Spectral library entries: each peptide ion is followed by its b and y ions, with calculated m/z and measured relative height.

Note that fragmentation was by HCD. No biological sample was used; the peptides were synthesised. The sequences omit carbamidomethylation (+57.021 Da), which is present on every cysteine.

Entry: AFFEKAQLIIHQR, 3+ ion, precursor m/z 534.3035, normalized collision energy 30
175.1190 = 18.75 = y1
219.1128 = 25.00 = b2
220.6219 = 6.25 = y3++
277.1639 = 12.50 = y4++
303.1775 = 12.50 = y2
440.2365 = 43.75 = y3
553.3205 = 62.50 = y4
553.8433 = 31.25 = y9++
618.3646 = 25.00 = y10++
666.4045 = 25.00 = y5
691.8988 = 100.00 = y11++
765.4330 = 12.50 = y12++
779.4886 = 12.50 = y6
822.4145 = 12.50 = b7
907.5472 = 12.50 = y7
935.4985 = 12.50 = b8
978.5844 = 12.50 = y8

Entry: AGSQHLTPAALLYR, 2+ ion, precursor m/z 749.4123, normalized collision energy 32
129.0659 = 5.00 = b2
175.1190 = 17.00 = y1
216.0979 = 5.00 = b3
338.1823 = 5.00 = y2
344.1565 = 5.00 = b4
451.2664 = 5.00 = y3
467.7407 = 3.00 = b10++
481.2154 = 40.99 = b5
564.3504 = 4.00 = y4
577.8376 = 21.00 = y10++
594.2994 = 36.01 = b6
635.3875 = 5.00 = y5
685.3830 = 5.00 = y12++
695.3471 = 21.00 = b7
706.4246 = 2.00 = y6
713.8937 = 4.00 = y13++
803.4774 = 100.00 = y7
904.5251 = 98.00 = y8
934.4741 = 3.00 = b10
1017.6091 = 70.02 = y9
1047.5582 = 4.00 = b11
1154.6681 = 26.00 = y10
1160.6422 = 2.00 = b12

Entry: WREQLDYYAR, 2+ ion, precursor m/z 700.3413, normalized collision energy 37
175.1190 = 57.47 = y1
246.1561 = 4.25 = y2
343.1877 = 10.64 = b2
409.2194 = 6.38 = y3
414.7036 = 2.13 = b6++
472.2303 = 4.25 = b3
572.2827 = 89.36 = y4
600.2889 = 8.51 = b4
607.3016 = 8.51 = y9++
687.3097 = 14.89 = y5
713.3729 = 2.13 = b5
800.3937 = 12.77 = y6
828.3999 = 100.00 = b6
928.4523 = 21.28 = y7
991.4632 = 27.66 = b7
1057.4949 = 29.79 = y8
1154.5265 = 12.77 = b8
1225.5636 = 8.51 = b9

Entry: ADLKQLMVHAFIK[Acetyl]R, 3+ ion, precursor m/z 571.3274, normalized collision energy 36
175.1190 = 17.00 = y1
187.0713 = 6.00 = b2
300.1554 = 2.00 = b3
303.1921 = 1.00 = y4++
345.2245 = 7.00 = y2
407.2401 = 45.00 = y6++
456.7743 = 7.00 = y7++
458.3085 = 15.00 = y3
518.7841 = 6.00 = b9++
522.2946 = 11.00 = y8++
556.3090 = 8.00 = b5
578.8366 = 13.00 = y9++
605.3770 = 54.98 = y4
642.8659 = 11.00 = y10++
669.3930 = 13.00 = b6
676.4141 = 100.00 = y5
706.9134 = 18.01 = y11++
800.4335 = 9.00 = b7
813.4730 = 62.01 = y6
899.5019 = 10.00 = b8
912.5414 = 25.00 = y7
1043.5819 = 23.00 = y8
1156.6659 = 10.00 = y9
1284.7245 = 2.00 = y10

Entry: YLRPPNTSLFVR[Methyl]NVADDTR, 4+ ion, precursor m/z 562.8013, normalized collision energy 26
265.6579 = 2.00 = b4++
276.1666 = 25.00 = y2
277.1547 = 10.00 = b2
371.2057 = 4.00 = b6++
391.1936 = 2.00 = y3
402.8790 = 2.00 = y10+++
421.7296 = 21.00 = b7++
433.2558 = 8.00 = b3
465.2456 = 13.00 = b8++
506.2205 = 3.00 = y4
521.7877 = 3.00 = b9++
530.2807 = 22.00 = y9++
577.2576 = 2.00 = y5
603.8149 = 83.01 = y10++
605.9831 = 11.00 = y16+++
658.0168 = 100.00 = y17+++
658.3462 = 93.99 = b17+++
660.3569 = 60.99 = y11++
695.7115 = 62.01 = y18+++
703.8730 = 37.01 = y12++
741.4042 = 18.99 = b6
754.3968 = 24.00 = y13++
842.4519 = 10.00 = b7
929.4839 = 8.00 = b8

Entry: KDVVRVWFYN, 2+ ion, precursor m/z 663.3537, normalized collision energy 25
244.1292 = 26.00 = b2
343.1976 = 34.01 = b3
442.2660 = 38.99 = b4
884.4413 = 100.00 = y6
983.5098 = 54.98 = y7
1082.5781 = 37.99 = y8
1197.6051 = 56.01 = y9

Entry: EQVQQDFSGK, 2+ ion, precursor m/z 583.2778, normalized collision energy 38
147.1128 = 22.22 = y1
204.1343 = 62.94 = y2
258.1085 = 66.65 = b2
291.1663 = 100.00 = y3
357.1768 = 5.55 = b3
438.2347 = 70.36 = y4
553.2617 = 48.14 = y5
681.3203 = 29.64 = y6
809.3788 = 20.37 = y7
908.4472 = 24.07 = y8